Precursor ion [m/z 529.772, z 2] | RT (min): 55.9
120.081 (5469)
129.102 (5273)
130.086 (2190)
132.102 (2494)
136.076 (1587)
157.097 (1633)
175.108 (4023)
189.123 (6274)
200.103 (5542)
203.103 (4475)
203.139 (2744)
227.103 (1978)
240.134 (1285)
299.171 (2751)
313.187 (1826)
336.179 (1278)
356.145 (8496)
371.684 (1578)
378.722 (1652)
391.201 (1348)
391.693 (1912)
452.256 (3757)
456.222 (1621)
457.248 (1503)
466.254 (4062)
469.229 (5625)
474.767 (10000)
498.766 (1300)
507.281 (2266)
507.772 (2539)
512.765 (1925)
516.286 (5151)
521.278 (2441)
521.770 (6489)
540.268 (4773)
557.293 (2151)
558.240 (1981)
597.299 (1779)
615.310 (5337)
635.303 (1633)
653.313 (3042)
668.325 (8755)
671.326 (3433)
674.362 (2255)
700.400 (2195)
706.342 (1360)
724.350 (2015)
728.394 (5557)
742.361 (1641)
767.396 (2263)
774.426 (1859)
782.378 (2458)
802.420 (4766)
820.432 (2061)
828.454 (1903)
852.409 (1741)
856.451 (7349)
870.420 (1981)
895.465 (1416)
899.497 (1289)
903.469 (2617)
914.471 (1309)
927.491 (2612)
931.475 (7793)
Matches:
1. TTPEEIAQVA (prob. 99%)
Modified residues: none
Intensity explained: 16%
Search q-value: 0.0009
Protein: 60 kDa heat shock protein, mitochondrial (HSPD1, P10809)
Residues: 163-172
Taxon: Homo sapiens
Peaks accounted for: y(2) (189.123); b(2) (203.103); a(2) (175.108); b(6) (671.326); b(6)-H2O (653.313); y(3)-H2O (299.171); b(7)-H2O (724.350); b(5) (558.240); b(8) (870.420); b(8)-H2O (852.409); b(7) (742.361)

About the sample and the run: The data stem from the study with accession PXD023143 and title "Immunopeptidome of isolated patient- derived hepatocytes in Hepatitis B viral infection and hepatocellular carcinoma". The analysed material came from Homo sapiens. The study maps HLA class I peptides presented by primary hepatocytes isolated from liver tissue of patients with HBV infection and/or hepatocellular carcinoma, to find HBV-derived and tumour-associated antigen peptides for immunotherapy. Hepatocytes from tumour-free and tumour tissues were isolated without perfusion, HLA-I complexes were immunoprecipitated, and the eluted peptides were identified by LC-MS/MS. Sample details: extract: HLA-I bound peptides (immunoprecipitation). Which protease was used? None; the peptides were measured undigested. Acquisition: HCD on Orbitrap Fusion Lumos.